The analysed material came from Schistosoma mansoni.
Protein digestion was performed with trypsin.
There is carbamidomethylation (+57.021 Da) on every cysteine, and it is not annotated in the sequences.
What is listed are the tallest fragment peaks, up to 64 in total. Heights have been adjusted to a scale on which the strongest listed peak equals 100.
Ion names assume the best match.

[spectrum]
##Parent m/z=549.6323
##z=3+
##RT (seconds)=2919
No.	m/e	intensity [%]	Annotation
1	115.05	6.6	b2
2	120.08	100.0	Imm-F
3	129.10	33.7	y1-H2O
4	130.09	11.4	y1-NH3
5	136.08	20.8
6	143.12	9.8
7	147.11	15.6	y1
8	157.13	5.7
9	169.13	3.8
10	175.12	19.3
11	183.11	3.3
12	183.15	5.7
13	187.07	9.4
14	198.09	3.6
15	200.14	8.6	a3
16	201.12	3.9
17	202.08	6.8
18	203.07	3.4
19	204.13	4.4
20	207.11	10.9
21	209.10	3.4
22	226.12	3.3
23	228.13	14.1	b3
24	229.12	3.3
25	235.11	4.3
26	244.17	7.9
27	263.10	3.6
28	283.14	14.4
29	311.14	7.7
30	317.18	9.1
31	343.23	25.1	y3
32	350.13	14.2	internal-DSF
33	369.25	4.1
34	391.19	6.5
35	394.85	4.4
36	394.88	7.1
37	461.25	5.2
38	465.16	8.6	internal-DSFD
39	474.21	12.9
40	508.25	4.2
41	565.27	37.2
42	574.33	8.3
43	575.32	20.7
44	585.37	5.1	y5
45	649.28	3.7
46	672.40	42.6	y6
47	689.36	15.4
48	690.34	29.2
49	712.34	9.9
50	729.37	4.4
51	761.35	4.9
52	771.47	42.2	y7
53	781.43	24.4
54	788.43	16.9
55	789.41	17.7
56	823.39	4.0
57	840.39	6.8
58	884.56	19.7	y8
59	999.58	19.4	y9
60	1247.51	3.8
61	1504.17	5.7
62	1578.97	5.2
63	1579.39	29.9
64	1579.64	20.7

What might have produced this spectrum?
GGIADSFDLVSNKPVK
Est. probability: 99%
Probably mixed in: FYVDIAGTGR [z=2] - y1 175.12, b2 311.14, y5 461.25, y6 574.33, y7 689.36, y8 788.43